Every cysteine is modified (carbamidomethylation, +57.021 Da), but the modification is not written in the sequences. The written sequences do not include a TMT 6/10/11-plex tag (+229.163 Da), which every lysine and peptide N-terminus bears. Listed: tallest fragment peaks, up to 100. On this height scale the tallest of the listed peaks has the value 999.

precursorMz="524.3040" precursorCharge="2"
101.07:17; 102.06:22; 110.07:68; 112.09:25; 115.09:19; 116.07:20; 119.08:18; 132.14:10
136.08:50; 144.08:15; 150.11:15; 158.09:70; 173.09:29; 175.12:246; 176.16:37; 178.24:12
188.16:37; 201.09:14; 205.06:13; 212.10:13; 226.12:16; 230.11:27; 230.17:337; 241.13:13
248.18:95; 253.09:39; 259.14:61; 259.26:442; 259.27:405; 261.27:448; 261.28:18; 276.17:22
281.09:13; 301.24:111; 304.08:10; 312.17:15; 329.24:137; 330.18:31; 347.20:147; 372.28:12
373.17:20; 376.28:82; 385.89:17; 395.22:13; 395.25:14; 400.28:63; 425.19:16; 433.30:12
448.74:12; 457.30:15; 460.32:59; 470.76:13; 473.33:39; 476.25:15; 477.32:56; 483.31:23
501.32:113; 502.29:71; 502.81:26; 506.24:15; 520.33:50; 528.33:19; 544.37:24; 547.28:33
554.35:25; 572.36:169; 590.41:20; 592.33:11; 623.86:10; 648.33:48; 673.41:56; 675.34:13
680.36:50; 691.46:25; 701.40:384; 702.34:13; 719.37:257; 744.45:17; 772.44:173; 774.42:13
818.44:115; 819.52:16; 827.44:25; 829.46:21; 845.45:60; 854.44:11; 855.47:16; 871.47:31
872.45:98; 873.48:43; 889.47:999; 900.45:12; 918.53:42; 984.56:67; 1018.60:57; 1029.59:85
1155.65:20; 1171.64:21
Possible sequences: {"VATAEATR": "99%"}
PTMs: only the fixed ones; Chemical formula: C41[13C]4H79N12[15N]O15; Calculated mass: 1046.5923 Da; Taxon: Bacillus subtilis; Precursor neutral mass: 1046.593 Da; Cleavage: one end was not made by the enzyme
Matched peaks: 701.40 [b5], 230.17 [whole tag], 719.37 [y7], 175.12 [y1], 772.44 [b6], 572.36 [b4], 347.20 [y3], 329.24 [b1], 501.32 [b3], 301.24 [a1], 158.09 [y1-NH3], 400.28 [b2], 259.14 [y2-NH3], 673.41 [a5], 648.33 [y6], 873.48 [b7], 473.33 [a3], 547.28 [y5], 330.18 [y3-NH3], 230.11 [y4-NH3++], 112.09 [Imm-R-NH3], 554.35 [b4-H2O], 544.37 [a4], 483.31 [b3-H2O], 276.17 [y2], 102.06 [Imm-E], 373.17 [ATAE internal], 744.45 [a6], 855.47 [b7-H2O], 476.25 [y4], 702.34 [y7-NH3], 372.28 [a2]

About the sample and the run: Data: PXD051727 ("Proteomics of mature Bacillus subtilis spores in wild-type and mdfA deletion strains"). The sample material stems from Bacillus subtilis PY79. Sample conditions: strain: PY79; material: mature spores; extract: high pH reversed-phase peptide fraction; fraction: 2. Enzyme: trypsin. Measured on Orbitrap Fusion.